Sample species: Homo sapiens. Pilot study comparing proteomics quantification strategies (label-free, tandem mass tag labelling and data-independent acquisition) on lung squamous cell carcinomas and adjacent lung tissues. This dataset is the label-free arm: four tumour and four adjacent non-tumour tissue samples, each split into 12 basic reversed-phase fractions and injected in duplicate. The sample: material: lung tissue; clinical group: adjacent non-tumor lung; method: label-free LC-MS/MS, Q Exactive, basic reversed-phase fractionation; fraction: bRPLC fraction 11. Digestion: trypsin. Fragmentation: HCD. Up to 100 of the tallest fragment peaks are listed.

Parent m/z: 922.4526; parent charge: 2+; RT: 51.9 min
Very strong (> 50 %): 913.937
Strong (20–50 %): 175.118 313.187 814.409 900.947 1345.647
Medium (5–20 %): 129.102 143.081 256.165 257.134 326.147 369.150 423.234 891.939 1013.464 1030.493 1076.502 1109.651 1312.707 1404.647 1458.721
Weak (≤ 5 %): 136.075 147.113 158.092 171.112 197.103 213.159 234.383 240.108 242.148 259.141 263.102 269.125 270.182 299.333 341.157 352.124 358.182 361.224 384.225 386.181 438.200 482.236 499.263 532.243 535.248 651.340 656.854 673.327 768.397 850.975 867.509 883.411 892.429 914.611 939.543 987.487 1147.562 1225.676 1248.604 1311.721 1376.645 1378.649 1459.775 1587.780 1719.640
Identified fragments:
y1 +R: 175.118
y3 +FT: 423.234
y5 +VE: 651.340
y6 +Y: 814.409
y8 +FD: 1076.502
y9 +A: 1147.562
y10 +T: 1248.604
y11 +P: 1345.647
y11++: 673.327
y12 +L: 1458.721
y13 +E: 1587.780
b2 +[Carbamyl]-GR: 257.134
b3 +E: 386.181
b4 +L: 499.263
b7 +PTA: 768.397
b9 +FD: 1030.493
y1-NH3: 158.092
y2-NH3: 259.141
y4-NH3: 535.248
b2-NH3: 240.108
b3-NH3: 369.150
b4-NH3: 482.236
b9-NH3: 1013.464
b12-NH3: 1404.647
a3: 358.182
prec-NH3++: 913.937
internal FD: 263.102
internal PTAFD: 532.243
immonium Y: 136.075
Proposed sequence: [Carbamyl]-GRELPTAFDYVEFTR (99%)
Modified residues: carbamylation on the N-terminus
Formula: C83H122N22O26
Explained intensity: 58%
Cleavages seen: 10 of 14
Protein match: Spectrin alpha chain, non-erythrocytic 1 (SPTAN1, Q13813)
Measured neutral mass: 1842.891 Da